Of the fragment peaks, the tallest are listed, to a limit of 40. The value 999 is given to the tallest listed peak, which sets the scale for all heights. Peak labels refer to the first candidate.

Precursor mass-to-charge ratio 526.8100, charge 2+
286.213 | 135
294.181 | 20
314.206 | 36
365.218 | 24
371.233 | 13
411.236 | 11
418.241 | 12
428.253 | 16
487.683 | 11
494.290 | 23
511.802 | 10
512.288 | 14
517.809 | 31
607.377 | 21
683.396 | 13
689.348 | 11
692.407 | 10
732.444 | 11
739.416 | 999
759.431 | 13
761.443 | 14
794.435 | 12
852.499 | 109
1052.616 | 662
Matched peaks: a2 286.213, y2 294.181, b2 314.206, y3 365.218, b3 371.233, y8-NH3^2 418.241, b4 428.253, y4 512.288, prec-H2O^2 517.809, y7 739.416, b7 759.431, y8 852.499, prec 1052.616
Rank 1: K(+72.02)IGGIFAFK (confidence 0.90)
Chemical formula: C52H81N11O12 | Calculated mass: 1051.6066 Da | Explained intensity: 93% | Bond coverage: 7 of 8 | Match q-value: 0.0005 | Protein match: Sterol carrier protein 2 (Scp2, P32020) | Location: 454-462 | Organism: Mus musculus | Observed mass: 1051.605 Da | Order taken from the database: F8-K9

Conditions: Origin (species): Mus musculus. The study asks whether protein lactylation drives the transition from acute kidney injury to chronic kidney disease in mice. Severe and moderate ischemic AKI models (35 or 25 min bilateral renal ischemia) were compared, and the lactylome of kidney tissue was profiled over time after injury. Conditions of this sample: material: kidney. Digestion enzyme: trypsin. MS instrument: timsTOF Pro. These are deconvoluted peaks, so an ion of higher charge, the precursor included, can appear at its 1+ m/z.